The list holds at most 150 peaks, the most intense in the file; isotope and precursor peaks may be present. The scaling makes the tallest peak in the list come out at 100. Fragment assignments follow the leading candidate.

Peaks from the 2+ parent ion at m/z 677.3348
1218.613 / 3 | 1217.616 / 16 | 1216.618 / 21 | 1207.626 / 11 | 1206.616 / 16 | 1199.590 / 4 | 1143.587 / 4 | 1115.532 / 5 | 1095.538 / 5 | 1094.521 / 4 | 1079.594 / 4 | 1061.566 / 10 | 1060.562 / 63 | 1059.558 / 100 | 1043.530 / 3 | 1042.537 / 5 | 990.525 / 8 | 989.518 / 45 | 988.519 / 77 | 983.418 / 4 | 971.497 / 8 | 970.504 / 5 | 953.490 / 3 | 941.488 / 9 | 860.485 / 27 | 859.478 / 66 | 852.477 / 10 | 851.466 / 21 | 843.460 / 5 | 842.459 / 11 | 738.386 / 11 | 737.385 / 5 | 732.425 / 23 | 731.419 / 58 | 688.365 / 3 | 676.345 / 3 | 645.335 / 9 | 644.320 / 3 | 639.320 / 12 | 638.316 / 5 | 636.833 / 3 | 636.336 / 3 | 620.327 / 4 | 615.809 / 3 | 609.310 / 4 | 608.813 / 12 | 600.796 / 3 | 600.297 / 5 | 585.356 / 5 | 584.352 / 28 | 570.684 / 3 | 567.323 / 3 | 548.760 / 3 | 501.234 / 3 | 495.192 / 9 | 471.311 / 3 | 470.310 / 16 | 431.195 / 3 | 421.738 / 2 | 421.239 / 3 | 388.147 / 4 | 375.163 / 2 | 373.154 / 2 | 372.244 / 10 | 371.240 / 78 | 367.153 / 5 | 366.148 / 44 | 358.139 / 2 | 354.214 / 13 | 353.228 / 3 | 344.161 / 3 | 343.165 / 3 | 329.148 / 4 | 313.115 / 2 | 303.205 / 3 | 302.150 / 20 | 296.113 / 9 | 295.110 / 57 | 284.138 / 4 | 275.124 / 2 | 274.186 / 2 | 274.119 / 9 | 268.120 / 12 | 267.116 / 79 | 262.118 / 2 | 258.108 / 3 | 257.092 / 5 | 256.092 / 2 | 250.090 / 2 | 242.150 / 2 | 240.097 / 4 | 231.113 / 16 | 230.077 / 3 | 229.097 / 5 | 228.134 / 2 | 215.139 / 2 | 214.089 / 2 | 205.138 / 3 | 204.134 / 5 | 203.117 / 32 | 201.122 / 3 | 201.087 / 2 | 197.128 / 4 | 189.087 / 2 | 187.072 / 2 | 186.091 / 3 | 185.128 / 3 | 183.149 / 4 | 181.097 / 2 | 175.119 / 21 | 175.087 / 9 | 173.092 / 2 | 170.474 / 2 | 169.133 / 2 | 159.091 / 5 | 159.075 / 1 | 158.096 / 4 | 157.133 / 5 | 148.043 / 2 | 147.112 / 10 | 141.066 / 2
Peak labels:
175.119  y1 +R
274.186  y2 +V
371.240  y3 +P
470.310  y4 +V
584.352  y5 +N
731.419  y6 +F
859.478  y7 +Q
988.519  y8 +E
1059.558  y9 +A
1206.616  y10 +F
295.110  b2 +M[Oxidation]F
366.148  b3 +A
495.192  b4 +E
983.418  b8
353.228  y3-H2O
354.214  y3-NH3
567.323  y5-NH3
842.459  y7-NH3
970.504  y8-H2O
971.497  y8-NH3
1042.537  y9-NH3
231.113  b2-CH4SO
302.150  b3-CH4SO
431.195  b4-CH4SO
267.116  a2
645.335  precursor-CH4SO 2+
169.133  int(VP-CO)
173.092  int(AE-CO)
197.128  int(VP)
201.087  int(AE)
240.097  int(EQ-H2O)
258.108  int(EQ)
262.118  int(FN)
329.148  int(AEQ)
268.120  a2 iso1
296.113  b2 iso1
367.153  b3 iso1
372.244  y3 iso1
471.311  y4 iso1
585.356  y5 iso1
732.425  y6 iso1
843.460  y7-NH3 iso1
860.485  y7 iso1
989.518  y8 iso1
990.525  y8 iso2
1060.562  y9 iso1
1061.566  y9 iso2
1207.626  y10 iso1
Peptide candidates:
1) M[Oxidation]FAEQFNVPVR, near certain
Chemical formula: C61H92N16O17S
Calculated monoisotopic mass: 1352.6547 Da
Mass error: +0.3 ppm
Explained intensity: 74%
From protein: AMP nucleosidase (B9G79_12580, A0A1Z3NA88)
Taxon: Bdellovibrio bacteriovorus
Order not shown by the fragments: none

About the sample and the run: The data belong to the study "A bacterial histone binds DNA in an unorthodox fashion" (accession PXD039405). The sample: organism: Bdellovibrio bacteriovorus; material: cells; extract: whole cell extract; method: Q Exactive, HCD, 120 min gradient. Proteins were subjected to digestion with trypsin. Fragmentation mode: HCD.